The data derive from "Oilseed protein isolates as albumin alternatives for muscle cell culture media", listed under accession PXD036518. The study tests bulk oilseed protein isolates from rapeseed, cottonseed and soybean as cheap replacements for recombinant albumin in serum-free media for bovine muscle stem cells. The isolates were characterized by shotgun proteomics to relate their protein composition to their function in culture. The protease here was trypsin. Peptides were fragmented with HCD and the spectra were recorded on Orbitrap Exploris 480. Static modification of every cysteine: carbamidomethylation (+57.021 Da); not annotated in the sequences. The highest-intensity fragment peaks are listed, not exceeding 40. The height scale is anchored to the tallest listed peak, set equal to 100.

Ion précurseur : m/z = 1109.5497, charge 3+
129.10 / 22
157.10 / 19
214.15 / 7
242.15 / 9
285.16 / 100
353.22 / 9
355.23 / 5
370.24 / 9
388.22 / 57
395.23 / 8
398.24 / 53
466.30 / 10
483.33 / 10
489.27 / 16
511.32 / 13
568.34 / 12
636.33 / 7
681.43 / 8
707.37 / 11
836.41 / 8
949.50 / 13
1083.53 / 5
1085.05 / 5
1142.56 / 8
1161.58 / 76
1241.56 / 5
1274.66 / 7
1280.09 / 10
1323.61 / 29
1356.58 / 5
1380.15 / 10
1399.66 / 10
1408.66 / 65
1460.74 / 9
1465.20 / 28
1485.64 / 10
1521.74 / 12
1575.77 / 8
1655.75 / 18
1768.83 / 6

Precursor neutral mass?
3325.627 Da. Working: subtract the proton mass 1.00728 from the m/z, then multiply by 3.

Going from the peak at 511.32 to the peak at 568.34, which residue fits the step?
Here the gap is 57.02, a match for glycine (G) with its residue mass of 57.02.

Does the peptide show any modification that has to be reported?
No, there is none to report.

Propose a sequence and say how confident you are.
  GVQLLGLSCDDIQSHKDWIPDIEAFTPGSK - secure, 99%

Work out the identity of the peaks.
388.22  y4+
489.27  y5+
636.33  y6+
707.37  y7+
836.41  y8+
949.50  y9+
1161.58  y11+
1274.66  y12+
1460.74  y13+
1575.77  y14+
1085.05  y19++
1142.56  y20++
1280.09  y22++
1323.61  y23++
1380.15  y24++
1408.66  y25++
1465.20  y26++
1521.74  y27++
157.10  b2+
285.16  b3+
398.24  b4+
511.32  b5+
568.34  b6+
681.43  b7+
1083.53  b19++
1399.66  y25-H2O++
129.10  a2+
370.24  a4+
483.33  a5+
214.15  int QL-CO
242.15  int QL
355.23  int QLL

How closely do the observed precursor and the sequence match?
m/z (calc) = 1109.5502; error = -0.5 ppm.

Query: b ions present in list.
b2, b3, b4, b5, b6, b7 and b19.

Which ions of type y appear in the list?
y4, y5, y6, y7, y8, y9, y11, y12, y13, y14, y19, y20, y22, y23, y24, y25, y26 and y27.